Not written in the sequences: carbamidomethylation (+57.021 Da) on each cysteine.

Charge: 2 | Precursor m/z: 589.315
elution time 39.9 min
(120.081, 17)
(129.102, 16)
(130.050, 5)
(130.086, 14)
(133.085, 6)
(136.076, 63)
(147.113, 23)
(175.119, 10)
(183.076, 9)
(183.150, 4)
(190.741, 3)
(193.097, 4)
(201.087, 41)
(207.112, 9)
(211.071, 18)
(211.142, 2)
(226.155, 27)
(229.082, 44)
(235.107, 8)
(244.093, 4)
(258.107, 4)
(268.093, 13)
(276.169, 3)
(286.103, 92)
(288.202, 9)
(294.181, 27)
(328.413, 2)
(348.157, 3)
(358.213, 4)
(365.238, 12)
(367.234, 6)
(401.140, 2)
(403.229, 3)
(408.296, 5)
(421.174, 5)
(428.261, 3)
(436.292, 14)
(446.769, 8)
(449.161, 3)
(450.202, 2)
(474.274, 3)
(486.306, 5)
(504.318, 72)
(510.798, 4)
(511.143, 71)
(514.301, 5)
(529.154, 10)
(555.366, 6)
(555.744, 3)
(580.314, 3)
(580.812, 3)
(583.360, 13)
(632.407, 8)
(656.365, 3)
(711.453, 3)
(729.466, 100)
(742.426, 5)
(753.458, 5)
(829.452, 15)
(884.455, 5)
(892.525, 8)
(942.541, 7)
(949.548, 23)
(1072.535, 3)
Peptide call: (ac)-DAGYPKPIFK, probability 99%
Modifications: acetylation on the N-terminus
Chemical formula: C57H84N12O15
Theoretical neutral mass: 1176.6179 Da
Share of listed intensity explained: 76%
Protein: Proteoglycan 4 (PRG4, Q92954)
Protein positions: 1225-1234
Measured neutral mass: 1176.615 Da
Annotated peaks: immonium F (120.08), y1-18 (129.10), a1 (130.05), y1-17 (130.09), immonium Y (136.08), y1 (147.11), internal-PI-28 (183.15), a2 (201.09), b2-18 (211.07), internal-PI (211.14), internal-PK (226.16), b2 (229.08), a3 (258.11), b3-18 (268.09), y2-18 (276.17), b3 (286.10), y2 (294.18), internal-PIF (358.21), y6^2+ (365.24), a4 (421.17), internal-PKPI (436.29), y7^2+ (446.77), b4 (449.16), y4-18 (486.31), y4 (504.32), y9^2+ (510.80), prec-18^2+ (580.31), prec-17^2+ (580.81), internal-PKPIF (583.36), y5 (632.41), y6 (729.47), b8 (884.46), y7 (892.53), y8 (949.55)

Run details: Sample source (organism): Homo sapiens. Digestion was done with trypsin. Tandem mass spectra were obtained by HCD.